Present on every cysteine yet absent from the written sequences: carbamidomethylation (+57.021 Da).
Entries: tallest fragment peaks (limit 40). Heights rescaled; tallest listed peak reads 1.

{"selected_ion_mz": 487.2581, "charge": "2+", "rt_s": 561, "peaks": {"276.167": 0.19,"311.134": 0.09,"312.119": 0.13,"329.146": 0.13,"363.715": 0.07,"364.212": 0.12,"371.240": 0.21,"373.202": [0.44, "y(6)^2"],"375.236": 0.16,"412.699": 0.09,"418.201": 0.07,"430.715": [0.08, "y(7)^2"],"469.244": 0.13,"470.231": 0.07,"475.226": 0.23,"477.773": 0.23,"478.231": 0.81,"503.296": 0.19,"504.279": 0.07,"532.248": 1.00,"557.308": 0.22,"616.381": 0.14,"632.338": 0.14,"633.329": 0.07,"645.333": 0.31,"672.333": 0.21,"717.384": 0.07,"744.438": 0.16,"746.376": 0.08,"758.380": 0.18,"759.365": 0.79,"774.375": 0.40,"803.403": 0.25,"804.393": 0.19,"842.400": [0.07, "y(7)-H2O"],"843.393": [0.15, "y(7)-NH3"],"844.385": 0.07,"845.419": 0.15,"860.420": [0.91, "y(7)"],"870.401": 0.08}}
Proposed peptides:
#1 IDVADERR - 0.85
Modifications: none
Elemental formula: C39H68N14O15
Calculated mass: 972.4989 Da
Cleavages seen: 2 of 7
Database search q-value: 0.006
Observed mass: 972.502 Da
Stretches of unproven order: V3-R8
Further peaks fit a co-eluting peptide: QAELGGGADR (2+, m/z 487.23): b(3) 329.146, y(4) 418.201, y(5) 475.226, y(6) 532.248, y(7) 645.333, y(8) 774.375

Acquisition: This sample is of Myxococcus xanthus origin. Conditions of this sample: material: cells; treatment: biotin 100 µM and cephalexin 35 µg/ml; time: 4 h; medium: 1% CTT liquid medium; extract: streptavidin enrichment of biotinylated proteins, on-bead tryptic digest. Proteins were cut into peptides with trypsin. The peptide ions were fragmented by HCD; the mass spectrometer was Orbitrap Exploris 480.